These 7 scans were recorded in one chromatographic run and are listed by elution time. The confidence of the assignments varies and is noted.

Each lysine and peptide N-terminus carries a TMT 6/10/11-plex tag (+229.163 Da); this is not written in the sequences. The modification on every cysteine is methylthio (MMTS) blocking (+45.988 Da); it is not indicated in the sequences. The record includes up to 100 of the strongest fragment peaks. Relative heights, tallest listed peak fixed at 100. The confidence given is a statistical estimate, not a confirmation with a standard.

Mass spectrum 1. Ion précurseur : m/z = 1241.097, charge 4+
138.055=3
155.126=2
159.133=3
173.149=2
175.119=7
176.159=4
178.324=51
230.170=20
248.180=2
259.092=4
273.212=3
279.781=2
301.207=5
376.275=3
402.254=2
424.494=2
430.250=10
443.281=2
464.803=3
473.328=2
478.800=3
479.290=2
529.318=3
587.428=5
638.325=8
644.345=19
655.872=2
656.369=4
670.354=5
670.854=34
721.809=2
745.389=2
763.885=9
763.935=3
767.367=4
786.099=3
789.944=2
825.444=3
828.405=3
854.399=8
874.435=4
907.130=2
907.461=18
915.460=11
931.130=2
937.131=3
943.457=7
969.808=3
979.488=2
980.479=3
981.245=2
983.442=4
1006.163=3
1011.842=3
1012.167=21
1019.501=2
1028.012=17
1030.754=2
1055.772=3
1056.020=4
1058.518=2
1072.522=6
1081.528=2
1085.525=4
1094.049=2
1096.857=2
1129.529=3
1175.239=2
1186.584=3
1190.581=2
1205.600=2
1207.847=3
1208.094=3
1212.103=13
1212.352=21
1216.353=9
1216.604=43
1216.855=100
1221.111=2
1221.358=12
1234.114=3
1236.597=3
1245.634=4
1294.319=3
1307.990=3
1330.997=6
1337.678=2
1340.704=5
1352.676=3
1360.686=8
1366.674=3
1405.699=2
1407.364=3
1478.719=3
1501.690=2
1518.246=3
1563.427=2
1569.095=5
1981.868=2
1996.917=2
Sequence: AEVDTES(+79.97)GEKVEDQGEPRPSLDAGSAIEANKQSEYTQAR at M+2 [50%] or AEVDTESGEKVEDQGEPRPS(+79.97)LDAGSAIEANKQ(+0.98)SEYTQAR at M+1 [35%]
Ions assigned under the best match: 175.119 (y1) | 638.325 (y5) | 767.367 (y6) | 854.399 (y7) | 301.207 (b1) | 430.250 (b2) | 529.318 (b3) | 644.345 (b4) | 745.389 (b5) | 874.435 (b6) | 943.457 (b7-H3PO4) | 1129.529 (b9-H3PO4) | 915.460 (b13-H3PO4++) | 979.488 (b14-H3PO4++) | 1072.522 (b16-H3PO4++) | 273.212 (a1) | 402.254 (a2) | 230.170 (cleaved tag)

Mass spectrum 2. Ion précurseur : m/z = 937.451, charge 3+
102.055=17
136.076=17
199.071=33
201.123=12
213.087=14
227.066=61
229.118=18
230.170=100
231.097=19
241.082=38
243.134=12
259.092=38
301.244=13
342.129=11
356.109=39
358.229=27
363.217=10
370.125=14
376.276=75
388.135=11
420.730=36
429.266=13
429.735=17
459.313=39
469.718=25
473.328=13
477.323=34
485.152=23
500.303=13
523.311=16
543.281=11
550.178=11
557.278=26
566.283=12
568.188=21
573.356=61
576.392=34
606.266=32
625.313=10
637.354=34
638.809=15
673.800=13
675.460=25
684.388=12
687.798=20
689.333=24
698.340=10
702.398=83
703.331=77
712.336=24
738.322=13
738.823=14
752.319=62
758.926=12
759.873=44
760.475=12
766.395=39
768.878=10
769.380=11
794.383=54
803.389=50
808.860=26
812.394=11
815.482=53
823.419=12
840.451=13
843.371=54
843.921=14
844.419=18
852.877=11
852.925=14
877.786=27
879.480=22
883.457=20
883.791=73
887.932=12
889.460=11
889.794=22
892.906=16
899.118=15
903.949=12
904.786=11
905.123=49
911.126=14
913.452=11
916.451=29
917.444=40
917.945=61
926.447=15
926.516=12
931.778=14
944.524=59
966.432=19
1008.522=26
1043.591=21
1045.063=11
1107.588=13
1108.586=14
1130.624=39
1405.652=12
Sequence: QAARSDS(+79.97)GEYELSVQ(+0.98)IENM(+15.99)K [85%] or QAARS(+79.97)DSGEYELSVQIENM(+15.99)K at M+1 [5%]
Ions assigned under the best match: 376.276 (y1) | 523.311 (y2) | 637.354 (y3) | 766.395 (y4) | 879.480 (y5) | 1008.522 (y6) | 1107.588 (y7) | 358.229 (b1) | 429.266 (b2) | 500.303 (b3) | 429.735 (b6++) | 606.266 (b9++) | 687.798 (b10++) | 752.319 (b11++) | 808.860 (b12++) | 966.432 (b15++) | 459.313 (y2-CH4SO) | 573.356 (y3-CH4SO) | 702.398 (y4-CH4SO) | 815.482 (y5-CH4SO) | 944.524 (y6-CH4SO) | 1043.591 (y7-CH4SO) | 1130.624 (y8-CH4SO) | 363.217 (b5-H2O++) | 840.451 (b6-H2O) | 420.730 (b6-H2O++) | 557.278 (b9-H3PO4++) | 638.809 (b10-H3PO4++) | 1405.652 (b11-H3PO4) | 703.331 (b11-H3PO4++) | 759.873 (b12-H3PO4++) | 803.389 (b13-H3PO4++) | 843.371 (b13-H2O++) | 852.925 (b14-H3PO4++) | 892.906 (b14-H2O++) | 917.444 (b15-H3PO4++) | 904.786 (precursor-H3PO4+++) | 931.778 (precursor-NH3+++) | 102.055 (immonium E) | 136.076 (immonium Y) | 230.170 (cleaved tag) | 917.945 (b15-H3PO4++ 13C) | 1108.586 (y7 13C)

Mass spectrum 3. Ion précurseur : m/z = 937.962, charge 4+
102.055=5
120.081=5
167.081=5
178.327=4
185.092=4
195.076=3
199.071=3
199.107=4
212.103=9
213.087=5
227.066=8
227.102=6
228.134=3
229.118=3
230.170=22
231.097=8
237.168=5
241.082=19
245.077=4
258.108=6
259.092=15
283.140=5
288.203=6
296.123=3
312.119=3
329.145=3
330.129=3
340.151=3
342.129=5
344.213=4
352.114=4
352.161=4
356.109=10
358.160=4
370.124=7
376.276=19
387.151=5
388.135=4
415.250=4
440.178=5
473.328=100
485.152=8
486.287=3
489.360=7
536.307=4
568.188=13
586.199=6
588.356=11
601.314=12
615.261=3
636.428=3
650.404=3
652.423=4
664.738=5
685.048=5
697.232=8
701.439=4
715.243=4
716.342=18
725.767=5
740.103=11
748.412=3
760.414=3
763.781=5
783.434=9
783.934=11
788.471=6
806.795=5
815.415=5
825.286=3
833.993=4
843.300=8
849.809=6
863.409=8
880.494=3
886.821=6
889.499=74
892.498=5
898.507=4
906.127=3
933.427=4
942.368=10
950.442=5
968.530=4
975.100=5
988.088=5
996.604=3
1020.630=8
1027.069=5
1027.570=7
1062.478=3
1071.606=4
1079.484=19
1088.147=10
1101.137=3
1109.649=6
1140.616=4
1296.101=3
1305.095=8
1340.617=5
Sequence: NAADN(+0.98)FSEPSESSGAITARDEIDAPNASLDPK [90%]
Ions assigned: 376.276 (y1) | 473.328 (y2) | 237.168 (y2++) | 588.356 (y3) | 701.439 (y4) | 788.471 (y5) | 344.213 (b1) | 415.250 (b2) | 486.287 (b3) | 601.314 (b4) | 716.342 (b5) | 863.409 (b6) | 950.442 (b7) | 1079.484 (b8) | 258.108 (int(AAD)) | 283.140 (int(APN)) | 340.151 (int(DEI-H2O)) | 358.160 (int(DEI)) | 102.055 (immonium E) | 120.081 (immonium F) | 230.170 (cleaved tag)

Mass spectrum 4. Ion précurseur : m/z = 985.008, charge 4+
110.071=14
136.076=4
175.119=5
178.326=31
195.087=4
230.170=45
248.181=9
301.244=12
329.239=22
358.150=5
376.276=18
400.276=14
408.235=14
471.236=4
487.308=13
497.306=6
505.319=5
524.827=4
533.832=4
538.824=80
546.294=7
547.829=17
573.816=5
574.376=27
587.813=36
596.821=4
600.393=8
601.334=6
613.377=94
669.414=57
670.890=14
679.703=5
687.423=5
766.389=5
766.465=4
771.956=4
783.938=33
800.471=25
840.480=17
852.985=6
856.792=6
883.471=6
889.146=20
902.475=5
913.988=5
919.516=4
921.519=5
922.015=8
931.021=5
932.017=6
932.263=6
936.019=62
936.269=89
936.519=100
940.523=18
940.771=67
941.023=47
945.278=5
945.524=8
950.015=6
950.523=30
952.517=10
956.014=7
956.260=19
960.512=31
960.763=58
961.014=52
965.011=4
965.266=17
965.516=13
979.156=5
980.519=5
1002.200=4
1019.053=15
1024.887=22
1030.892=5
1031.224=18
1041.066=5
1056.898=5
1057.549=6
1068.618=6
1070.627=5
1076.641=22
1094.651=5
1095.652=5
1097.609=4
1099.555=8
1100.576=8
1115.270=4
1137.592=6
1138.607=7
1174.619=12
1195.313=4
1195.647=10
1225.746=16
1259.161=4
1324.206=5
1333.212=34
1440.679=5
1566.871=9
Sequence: VASLS(+79.97)PARTPPAS(+79.97)LYHGYLPEN(+0.98)GVLRPEPTK [90%]
Ions assigned: 376.276 (y1) | 574.376 (y3) | 800.471 (y5) | 1225.746 (y9) | 613.377 (y9++) | 670.890 (y10++) | 1566.871 (y12) | 783.938 (y12++) | 840.480 (y13++) | 922.015 (y14++) | 950.523 (y15++) | 1019.053 (y16++) | 679.703 (y16+++) | 1100.576 (y17++) | 1057.549 (y26+++) | 329.239 (b1) | 400.276 (b2) | 487.308 (b3) | 600.393 (b4) | 546.294 (b8++) | 596.821 (b9++) | 1324.206 (y22-H3PO4++) | 669.414 (b5-H3PO4) | 766.465 (b6-H3PO4) | 497.306 (b8-H3PO4++) | 1094.651 (b9-H3PO4) | 1174.619 (b9-H2O) | 547.829 (b9-H3PO4++) | 587.813 (b9-H2O++) | 301.244 (a1) | 960.512 (precursor-H3PO4++++) | 358.150 (int(YHG)) | 471.236 (int(LYHG)) | 110.071 (immonium H) | 136.076 (immonium Y) | 230.170 (cleaved tag) | 960.763 (precursor-H3PO4++++ 13C) | 961.014 (precursor-H3PO4++++ 13C2) | 1095.652 (b9-H3PO4 13C)

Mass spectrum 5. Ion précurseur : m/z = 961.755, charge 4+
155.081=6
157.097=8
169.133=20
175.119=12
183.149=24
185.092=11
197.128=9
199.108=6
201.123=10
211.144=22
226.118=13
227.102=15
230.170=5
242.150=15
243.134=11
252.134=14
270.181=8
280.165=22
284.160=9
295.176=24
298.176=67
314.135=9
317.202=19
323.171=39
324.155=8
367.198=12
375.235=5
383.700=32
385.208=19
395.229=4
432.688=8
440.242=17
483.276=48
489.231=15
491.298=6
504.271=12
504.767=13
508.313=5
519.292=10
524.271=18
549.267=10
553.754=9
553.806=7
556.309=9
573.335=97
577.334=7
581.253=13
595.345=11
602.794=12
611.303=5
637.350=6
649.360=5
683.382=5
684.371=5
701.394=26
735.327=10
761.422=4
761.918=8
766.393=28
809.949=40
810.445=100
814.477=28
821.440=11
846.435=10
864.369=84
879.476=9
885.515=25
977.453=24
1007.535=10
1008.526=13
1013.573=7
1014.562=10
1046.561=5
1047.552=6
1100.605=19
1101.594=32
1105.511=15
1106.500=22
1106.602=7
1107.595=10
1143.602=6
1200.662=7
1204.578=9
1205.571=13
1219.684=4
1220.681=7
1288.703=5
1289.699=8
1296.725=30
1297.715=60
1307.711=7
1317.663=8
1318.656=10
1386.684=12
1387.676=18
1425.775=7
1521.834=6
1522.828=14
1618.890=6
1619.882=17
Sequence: SPS(+79.97)PGELQVLSPLSPLSPEPPGAPVSQ(+0.98)ALQPTSLR [85%]
Ions assigned: 175.119 (y1) | 375.235 (y3) | 573.335 (y5) | 701.394 (y6) | 814.477 (y7) | 885.515 (y8) | 1014.562 (y9) | 1101.594 (y10) | 1200.662 (y11) | 1297.715 (y12) | 649.360 (y12++) | 1425.775 (y14) | 1522.828 (y15) | 761.918 (y15++) | 1619.882 (y16) | 810.445 (y16++) | 317.202 (b1) | 581.253 (b3) | 735.327 (b5) | 864.369 (b6) | 977.453 (b7) | 1105.511 (b8) | 1204.578 (b9) | 1317.663 (b10) | 556.309 (y5-NH3) | 683.382 (y6-H2O) | 684.371 (y6-NH3) | 483.276 (b3-H3PO4) | 637.350 (b5-H3PO4) | 766.393 (b6-H3PO4) | 879.476 (b7-H3PO4) | 1007.535 (b8-H3PO4) | 1106.602 (b9-H3PO4) | 1219.684 (b10-H3PO4) | 1386.684 (b11-H2O) | 1387.676 (b11-NH3) | 155.081 (int(PG)) | 157.097 (int(SP-CO)) | 169.133 (int(PV-CO)) | 183.149 (int(PL-CO)) | 185.092 (int(SP)) | 197.128 (int(PV)) | 199.108 (int(PT)) | 201.123 (int(LS)) | 211.144 (int(PL)) | 226.118 (int(QP)) | 227.102 (int(PE)) | 242.150 (int(LQ)) | 243.134 (int(EL)) | 252.134 (int(PPG)) | 280.165 (int(LSP-H2O)) | 284.160 (int(PVS)) | 298.176 (int(LSP)) | 314.135 (int(SPE)) | 323.171 (int(PPGA)) | 324.155 (int(PEP)) | 385.208 (int(SPLS)) | 395.229 (int(PLSP)) | 508.313 (int(PLSPL)) | 519.292 (int(PPGAPV)) | 524.271 (int(PLSPE)) | 549.267 (int(PEPPGA)) | 595.345 (int(PLSPLS)) | 230.170 (cleaved tag) | 1318.656 (b10 13C)

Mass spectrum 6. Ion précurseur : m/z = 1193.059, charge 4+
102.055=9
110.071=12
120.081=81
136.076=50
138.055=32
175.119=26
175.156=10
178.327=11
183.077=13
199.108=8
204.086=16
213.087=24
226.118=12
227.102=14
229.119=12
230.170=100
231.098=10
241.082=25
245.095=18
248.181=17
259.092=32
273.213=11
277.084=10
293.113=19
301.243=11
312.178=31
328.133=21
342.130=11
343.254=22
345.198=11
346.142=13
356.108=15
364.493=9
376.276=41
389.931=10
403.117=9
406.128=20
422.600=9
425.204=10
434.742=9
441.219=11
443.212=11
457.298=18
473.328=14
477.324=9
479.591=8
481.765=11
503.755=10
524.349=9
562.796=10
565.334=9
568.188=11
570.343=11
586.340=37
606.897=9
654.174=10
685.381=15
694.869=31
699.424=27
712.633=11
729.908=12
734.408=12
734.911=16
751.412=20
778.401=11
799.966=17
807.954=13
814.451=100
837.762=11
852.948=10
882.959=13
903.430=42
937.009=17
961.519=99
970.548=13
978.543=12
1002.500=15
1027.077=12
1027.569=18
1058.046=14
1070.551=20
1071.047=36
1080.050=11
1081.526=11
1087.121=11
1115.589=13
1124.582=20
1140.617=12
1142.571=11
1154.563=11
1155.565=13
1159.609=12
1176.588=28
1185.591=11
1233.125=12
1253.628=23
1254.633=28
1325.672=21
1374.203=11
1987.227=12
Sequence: LNEIDFYEAFM(+15.99)EEPMTIPDKPNS(+79.97)EEEIVSFVEEHR at M+1 [95%]
Ions assigned: 175.119 (y1) | 312.178 (y2) | 441.219 (y3) | 903.430 (y7) | 1002.500 (y8) | 1115.589 (y9) | 343.254 (b1) | 457.298 (b2) | 586.340 (b3) | 699.424 (b4) | 814.451 (b5) | 961.519 (b6) | 1124.582 (b7) | 1253.628 (b8) | 443.212 (y7-H2O++) | 1070.551 (y16-H3PO4++) | 1176.588 (y18-H3PO4++) | 1233.125 (y19-H3PO4++) | 406.128 (int(M(+15.99)EE)) | 570.343 (int(PDK)) | 102.055 (immonium E) | 110.071 (immonium H) | 120.081 (immonium F) | 136.076 (immonium Y) | 230.170 (cleaved tag) | 1071.047 (y16-H3PO4++ 13C) | 1254.633 (b8 13C)

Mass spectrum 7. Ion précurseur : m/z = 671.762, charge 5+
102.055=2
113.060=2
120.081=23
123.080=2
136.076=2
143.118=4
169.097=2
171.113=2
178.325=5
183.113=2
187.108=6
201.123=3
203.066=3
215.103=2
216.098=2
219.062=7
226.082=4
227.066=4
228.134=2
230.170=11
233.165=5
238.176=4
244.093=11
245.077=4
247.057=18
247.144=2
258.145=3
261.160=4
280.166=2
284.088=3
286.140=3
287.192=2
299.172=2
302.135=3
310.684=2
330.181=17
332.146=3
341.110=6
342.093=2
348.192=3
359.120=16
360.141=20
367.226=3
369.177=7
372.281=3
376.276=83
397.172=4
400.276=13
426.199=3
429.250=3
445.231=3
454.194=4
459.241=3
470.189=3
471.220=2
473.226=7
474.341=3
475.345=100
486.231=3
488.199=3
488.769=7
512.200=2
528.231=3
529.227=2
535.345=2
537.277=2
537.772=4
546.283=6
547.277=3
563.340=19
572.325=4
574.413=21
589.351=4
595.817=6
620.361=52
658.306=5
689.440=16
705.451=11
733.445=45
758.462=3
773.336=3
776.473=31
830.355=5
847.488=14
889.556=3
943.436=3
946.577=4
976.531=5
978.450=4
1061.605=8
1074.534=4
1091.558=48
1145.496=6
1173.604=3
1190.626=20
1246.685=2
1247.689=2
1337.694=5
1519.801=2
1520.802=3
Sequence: GLYGINEDVFLSVPCILGQN(+0.98)GISDVVK [98%]
Ions assigned: 376.276 (y1) | 475.345 (y2) | 238.176 (y2++) | 574.413 (y3) | 689.440 (y4) | 776.473 (y5) | 889.556 (y6) | 946.577 (y7) | 1061.605 (y8) | 1246.685 (y10) | 287.192 (b1) | 400.276 (b2) | 563.340 (b3) | 620.361 (b4) | 733.445 (b5) | 847.488 (b6) | 976.531 (b7) | 1091.558 (b8) | 1190.626 (b9) | 1337.694 (b10) | 758.462 (y5-H2O) | 1074.534 (b8-NH3) | 1173.604 (b9-NH3) | 1519.801 (b12-H2O) | 372.281 (a2) | 535.345 (a3) | 705.451 (a5) | 143.118 (int(GI-CO)) | 169.097 (int(SV-H2O)) | 171.113 (int(GI)) | 183.113 (int(LS-H2O)) | 187.108 (int(SV)) | 201.123 (int(LS)) | 203.066 (int(SD)) | 215.103 (int(DV)) | 216.098 (int(NE-CO)) | 219.062 (int(PC-CO)) | 226.082 (int(NE-H2O)) | 227.066 (int(ED-H2O)) | 228.134 (int(IN)) | 233.165 (int(FL-CO)) | 244.093 (int(NE)) | 245.077 (int(ED)) | 247.057 (int(PC)) | 247.144 (int(VF)) | 258.145 (int(GIS)) | 261.160 (int(FL)) | 286.140 (int(N(+0.98)GI)) | 299.172 (int(LGQ)) | 302.135 (int(SDV)) | 330.181 (int(FLS-H2O)) | 341.110 (int(NED-H2O)) | 348.192 (int(FLS)) | 359.120 (int(NED)) | 360.141 (int(PCI)) | 473.226 (int(PCIL)) | 658.306 (int(PCILGQ)) | 102.055 (immonium E) | 120.081 (immonium F) | 136.076 (immonium Y) | 230.170 (cleaved tag) | 1247.689 (y10 13C) | 1520.802 (b12-H2O 13C)

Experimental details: This sample is of Mus musculus origin. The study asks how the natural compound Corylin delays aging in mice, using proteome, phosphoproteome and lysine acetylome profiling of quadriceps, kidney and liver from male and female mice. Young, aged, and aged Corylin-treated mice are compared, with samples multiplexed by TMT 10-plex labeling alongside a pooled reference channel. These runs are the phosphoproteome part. Sample details: strain: C57BL/6J; material: quadriceps muscle; extract: TiO2 phosphopeptide enrichment (acetyl-lysine flow-through); sex: male; mixed groups: young, aged, aged + Corylin, pooled reference. The proteins had been digested by trypsin. Tandem mass spectra were obtained on Orbitrap Fusion Lumos.